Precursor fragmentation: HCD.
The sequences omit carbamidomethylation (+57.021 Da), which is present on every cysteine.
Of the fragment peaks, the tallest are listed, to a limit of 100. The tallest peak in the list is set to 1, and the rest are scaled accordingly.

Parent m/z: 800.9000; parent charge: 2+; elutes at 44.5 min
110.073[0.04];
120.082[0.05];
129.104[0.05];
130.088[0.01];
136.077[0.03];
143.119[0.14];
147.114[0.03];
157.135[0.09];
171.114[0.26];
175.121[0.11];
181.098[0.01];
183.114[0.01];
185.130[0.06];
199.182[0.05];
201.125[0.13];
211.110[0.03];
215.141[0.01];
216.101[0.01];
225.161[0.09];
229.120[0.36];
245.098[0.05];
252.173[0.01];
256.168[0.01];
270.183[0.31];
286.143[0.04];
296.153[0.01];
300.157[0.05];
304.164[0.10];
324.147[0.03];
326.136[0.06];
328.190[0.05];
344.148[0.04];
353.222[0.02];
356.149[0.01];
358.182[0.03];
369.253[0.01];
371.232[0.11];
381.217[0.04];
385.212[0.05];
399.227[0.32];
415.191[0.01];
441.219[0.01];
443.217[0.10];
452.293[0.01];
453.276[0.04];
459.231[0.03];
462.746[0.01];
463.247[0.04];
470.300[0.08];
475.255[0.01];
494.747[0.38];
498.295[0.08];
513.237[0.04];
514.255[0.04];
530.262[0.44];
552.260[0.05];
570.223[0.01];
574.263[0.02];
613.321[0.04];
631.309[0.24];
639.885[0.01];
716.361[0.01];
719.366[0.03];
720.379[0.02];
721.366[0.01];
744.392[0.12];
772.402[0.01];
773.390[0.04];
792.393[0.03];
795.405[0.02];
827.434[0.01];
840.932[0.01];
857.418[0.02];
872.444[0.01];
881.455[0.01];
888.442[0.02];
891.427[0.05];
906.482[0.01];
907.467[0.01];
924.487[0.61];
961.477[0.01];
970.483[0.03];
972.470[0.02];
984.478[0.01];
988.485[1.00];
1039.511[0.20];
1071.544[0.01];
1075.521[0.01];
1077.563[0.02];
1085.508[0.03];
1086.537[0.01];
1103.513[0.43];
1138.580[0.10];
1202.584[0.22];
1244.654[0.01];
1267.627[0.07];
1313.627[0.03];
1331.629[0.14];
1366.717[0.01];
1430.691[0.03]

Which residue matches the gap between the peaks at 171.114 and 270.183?
They sit 99.069 apart, and that matches valine (V) (residue mass 99.068).

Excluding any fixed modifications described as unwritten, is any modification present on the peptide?
The answer is yes: oxidation on M8.

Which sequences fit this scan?
GIVEVDPM[Oxidation]LTPEER (prob. 99%)

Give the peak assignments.
988.485: y8; 924.487: y8-CH4SO; 530.262: y4; 1103.513: y9; 494.747: y8++; 229.120: int. VE; 399.227: b4; 270.183: b3; 171.114: b2; 631.309: y5; 1202.584: y10; 1039.511: y9-CH4SO; 1331.629: y11; 143.119: a2; 201.125: int. VE-CO; 744.392: y6; 371.232: a4; 175.121: y1; 443.217: int. VEVD; 1138.580: y10-CH4SO; 304.164: y2; 470.300: a5; 498.295: b5; 1267.627: y11-CH4SO; 326.136: int. EVD-H2O; 328.190: int. VEV; 891.427: y7; 245.098: int. PM[Oxidation]; 552.260: y9++; 344.148: int. EVD; 381.217: b4-H2O; 613.321: b6; 513.237: y4-NH3; 358.182: int. PM[Oxidation]L; 459.231: int. PM[Oxidation]LT; 211.110: int. VE-H2O; 1430.691: y12; 1085.508: y9-H2O; 792.393: precursor-NH3++; 857.418: b8; 1071.544: b10; 252.173: b3-H2O; 462.746: y8-CH4SO++; 356.149: int. PEE; 827.434: y7-CH4SO; 215.141: int. LT

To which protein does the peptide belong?
Amyloid beta precursor like protein 2 (APLP2, Q06481), residues 727 to 740.

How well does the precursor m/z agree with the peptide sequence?
From the calculated m/z, 800.8980, an error of +2.5 ppm follows.